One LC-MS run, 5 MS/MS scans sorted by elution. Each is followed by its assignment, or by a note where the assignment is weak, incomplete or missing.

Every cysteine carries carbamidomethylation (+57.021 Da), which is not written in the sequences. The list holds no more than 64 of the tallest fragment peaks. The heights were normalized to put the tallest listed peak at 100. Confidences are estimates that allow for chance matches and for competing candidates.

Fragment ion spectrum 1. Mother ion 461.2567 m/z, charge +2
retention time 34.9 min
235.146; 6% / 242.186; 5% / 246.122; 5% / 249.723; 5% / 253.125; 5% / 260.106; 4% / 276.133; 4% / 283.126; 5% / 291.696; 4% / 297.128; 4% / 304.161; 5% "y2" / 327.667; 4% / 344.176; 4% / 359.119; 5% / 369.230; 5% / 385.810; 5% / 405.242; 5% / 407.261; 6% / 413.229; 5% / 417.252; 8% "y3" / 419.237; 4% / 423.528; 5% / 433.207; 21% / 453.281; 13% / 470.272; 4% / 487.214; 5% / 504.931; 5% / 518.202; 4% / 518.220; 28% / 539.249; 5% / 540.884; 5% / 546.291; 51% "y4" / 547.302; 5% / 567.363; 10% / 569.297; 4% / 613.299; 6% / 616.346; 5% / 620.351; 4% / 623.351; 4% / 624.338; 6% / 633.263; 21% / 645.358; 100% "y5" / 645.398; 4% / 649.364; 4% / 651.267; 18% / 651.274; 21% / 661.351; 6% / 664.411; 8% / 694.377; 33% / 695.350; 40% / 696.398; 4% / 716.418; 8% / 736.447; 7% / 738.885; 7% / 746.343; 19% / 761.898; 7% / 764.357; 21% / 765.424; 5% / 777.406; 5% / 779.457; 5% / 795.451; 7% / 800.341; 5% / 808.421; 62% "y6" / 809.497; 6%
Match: IYVEIER (confidence 0.85)
PTMs: none
Taxon: Homo sapiens
Residues the ladder does not order: E6-R7

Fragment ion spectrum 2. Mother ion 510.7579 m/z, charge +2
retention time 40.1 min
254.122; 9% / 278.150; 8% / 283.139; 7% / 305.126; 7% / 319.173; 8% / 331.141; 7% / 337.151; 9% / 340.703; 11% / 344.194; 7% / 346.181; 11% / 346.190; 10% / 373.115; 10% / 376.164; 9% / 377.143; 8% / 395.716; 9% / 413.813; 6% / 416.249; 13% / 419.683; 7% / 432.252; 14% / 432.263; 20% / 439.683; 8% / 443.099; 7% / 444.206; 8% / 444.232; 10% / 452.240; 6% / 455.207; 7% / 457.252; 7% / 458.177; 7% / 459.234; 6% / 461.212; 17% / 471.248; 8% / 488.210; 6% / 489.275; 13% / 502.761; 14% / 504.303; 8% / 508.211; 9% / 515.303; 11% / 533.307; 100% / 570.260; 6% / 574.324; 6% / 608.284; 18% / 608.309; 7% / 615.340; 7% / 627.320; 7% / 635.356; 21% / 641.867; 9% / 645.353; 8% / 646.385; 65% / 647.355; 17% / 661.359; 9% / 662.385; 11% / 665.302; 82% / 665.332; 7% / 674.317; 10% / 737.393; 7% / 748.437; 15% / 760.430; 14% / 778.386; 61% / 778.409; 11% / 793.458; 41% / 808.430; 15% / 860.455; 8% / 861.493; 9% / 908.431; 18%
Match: no reliable match

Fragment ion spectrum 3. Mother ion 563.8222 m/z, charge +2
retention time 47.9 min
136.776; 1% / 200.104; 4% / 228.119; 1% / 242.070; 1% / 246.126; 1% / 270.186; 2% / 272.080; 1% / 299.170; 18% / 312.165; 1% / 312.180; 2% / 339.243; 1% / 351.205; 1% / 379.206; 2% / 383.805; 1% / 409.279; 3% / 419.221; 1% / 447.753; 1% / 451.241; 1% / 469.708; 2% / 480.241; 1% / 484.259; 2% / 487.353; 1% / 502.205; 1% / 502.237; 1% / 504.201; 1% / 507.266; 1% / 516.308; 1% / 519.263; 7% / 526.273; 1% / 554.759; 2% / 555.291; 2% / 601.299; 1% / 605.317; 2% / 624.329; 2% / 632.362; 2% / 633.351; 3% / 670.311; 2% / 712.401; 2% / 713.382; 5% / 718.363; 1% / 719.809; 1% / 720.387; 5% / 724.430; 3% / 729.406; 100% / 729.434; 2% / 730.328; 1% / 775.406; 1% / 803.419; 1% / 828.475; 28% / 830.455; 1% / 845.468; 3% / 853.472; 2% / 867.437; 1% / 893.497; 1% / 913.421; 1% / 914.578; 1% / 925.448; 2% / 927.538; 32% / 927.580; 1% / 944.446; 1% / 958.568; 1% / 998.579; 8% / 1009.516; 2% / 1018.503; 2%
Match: unassigned

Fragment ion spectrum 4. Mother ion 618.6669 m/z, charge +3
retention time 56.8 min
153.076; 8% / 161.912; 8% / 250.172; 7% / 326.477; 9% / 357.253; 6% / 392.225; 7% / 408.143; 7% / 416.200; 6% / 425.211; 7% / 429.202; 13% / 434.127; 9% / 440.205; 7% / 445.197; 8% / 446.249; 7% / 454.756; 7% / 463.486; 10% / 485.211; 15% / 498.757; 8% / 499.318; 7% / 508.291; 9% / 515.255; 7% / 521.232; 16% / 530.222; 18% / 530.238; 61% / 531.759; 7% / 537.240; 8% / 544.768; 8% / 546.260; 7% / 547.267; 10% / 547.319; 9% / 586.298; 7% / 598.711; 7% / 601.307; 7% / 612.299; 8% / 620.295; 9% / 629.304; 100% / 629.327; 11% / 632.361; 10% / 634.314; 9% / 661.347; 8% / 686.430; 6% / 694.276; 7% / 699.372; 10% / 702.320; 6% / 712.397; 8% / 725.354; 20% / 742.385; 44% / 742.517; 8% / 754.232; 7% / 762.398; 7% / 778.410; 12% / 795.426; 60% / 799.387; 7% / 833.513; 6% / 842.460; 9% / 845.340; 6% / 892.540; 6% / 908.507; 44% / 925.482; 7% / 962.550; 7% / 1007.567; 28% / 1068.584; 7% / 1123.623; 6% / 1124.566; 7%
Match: no confident match

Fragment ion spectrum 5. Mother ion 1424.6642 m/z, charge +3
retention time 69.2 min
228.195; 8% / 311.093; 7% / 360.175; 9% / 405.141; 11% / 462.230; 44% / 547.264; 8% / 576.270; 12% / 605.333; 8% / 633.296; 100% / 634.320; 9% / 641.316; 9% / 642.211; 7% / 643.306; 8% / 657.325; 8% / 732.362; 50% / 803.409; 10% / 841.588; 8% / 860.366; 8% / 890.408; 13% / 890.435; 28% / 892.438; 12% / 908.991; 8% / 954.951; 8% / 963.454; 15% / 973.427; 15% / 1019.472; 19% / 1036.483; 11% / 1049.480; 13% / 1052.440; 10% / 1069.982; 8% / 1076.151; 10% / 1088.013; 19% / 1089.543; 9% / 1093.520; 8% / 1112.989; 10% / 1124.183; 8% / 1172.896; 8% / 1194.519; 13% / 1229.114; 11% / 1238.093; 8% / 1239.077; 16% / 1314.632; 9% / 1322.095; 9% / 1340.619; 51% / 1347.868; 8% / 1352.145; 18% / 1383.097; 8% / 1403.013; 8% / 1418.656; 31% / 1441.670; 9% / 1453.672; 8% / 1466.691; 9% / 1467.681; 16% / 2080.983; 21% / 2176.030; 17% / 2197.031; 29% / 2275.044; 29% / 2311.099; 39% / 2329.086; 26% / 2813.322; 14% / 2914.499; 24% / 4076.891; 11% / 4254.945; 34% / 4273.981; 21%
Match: no reliable match

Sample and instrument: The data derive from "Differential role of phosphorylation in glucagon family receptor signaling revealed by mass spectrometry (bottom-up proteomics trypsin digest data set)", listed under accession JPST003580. The sample derives from Homo sapiens. FreeStyle 293-F lysates; anti-FLAG (or streptavidin) enrichment on AssayMap Bravo; reduction, alkylation, trypsin/Lys-C digest; nanoElute C18 80 min gradient on timsTOF Pro, DDA-PASEF and DIA-PASEF; Mascot search and Skyline quantification. Digestion was done with trypsin.